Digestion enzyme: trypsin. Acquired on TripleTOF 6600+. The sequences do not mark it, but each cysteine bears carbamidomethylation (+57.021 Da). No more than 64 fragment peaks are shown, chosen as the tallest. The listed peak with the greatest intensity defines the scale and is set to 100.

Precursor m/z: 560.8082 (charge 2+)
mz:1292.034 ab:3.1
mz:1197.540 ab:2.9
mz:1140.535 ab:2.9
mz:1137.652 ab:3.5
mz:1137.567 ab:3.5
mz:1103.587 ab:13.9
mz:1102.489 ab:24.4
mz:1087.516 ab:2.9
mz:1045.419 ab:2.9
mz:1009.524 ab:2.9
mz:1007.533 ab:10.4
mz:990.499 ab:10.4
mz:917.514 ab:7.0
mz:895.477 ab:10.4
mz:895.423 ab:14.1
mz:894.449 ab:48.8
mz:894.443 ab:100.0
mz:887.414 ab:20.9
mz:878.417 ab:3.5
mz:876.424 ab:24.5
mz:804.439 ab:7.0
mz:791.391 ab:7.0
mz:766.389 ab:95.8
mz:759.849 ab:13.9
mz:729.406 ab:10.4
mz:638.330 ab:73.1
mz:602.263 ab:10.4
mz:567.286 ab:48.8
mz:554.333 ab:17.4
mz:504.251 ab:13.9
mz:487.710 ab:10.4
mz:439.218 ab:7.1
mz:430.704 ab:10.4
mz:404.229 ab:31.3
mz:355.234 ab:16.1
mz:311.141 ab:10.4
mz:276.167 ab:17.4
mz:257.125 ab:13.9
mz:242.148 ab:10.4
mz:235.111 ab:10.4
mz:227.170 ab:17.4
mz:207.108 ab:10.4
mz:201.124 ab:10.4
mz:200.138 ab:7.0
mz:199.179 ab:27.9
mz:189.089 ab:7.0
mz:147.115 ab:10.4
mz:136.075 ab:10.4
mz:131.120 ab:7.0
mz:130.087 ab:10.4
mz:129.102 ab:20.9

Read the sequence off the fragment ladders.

Charge 2+ and m/z 560.8082 put the neutral mass of the precursor at 1119.602 Da.

y ladder from the C-terminus, baseline water + proton = 19.018:
y2 276.167: +257.149 = a gap, perhaps E + K, or R + T
y3 404.229: +128.062 = Q
y4 567.286: +163.057 = Y
y5 638.330: +71.044 = A
y6 766.389: +128.059 = Q
y7 894.443: +128.054 = Q
y8 1007.533: +113.090 = L/I
Gap between the last y ion and the whole peptide (MH+): 113.08 = L/I

b ladder, starting at 1.007 for a proton, read from the N-terminus:
b? 355.234: +354.227 = an unread stretch
b? 554.333: +199.099 = a gap, perhaps A + Q

That gives LLQQAYQ<257.149>; these steps do not settle the rest. L = Leu or Ile.

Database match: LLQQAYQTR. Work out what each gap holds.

The gap of 257.149 is TR, calculated 257.149.
Whole peptide: calculated 1119.604 Da, measured 1119.602.

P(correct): 99%
Ion assignments: imm(Y) = 136.075; a2 = 199.179; internal AY = 235.111; internal QQ = 257.125; y2 = 276.167; b3 = 355.234; y3 = 404.229; y7-17(2+) = 439.218; b5 = 554.333; y4 = 567.286; y5 = 638.330; y6 = 766.389; y7-18 = 876.424; y7 = 894.443; y8-17 = 990.499; y8 = 1007.533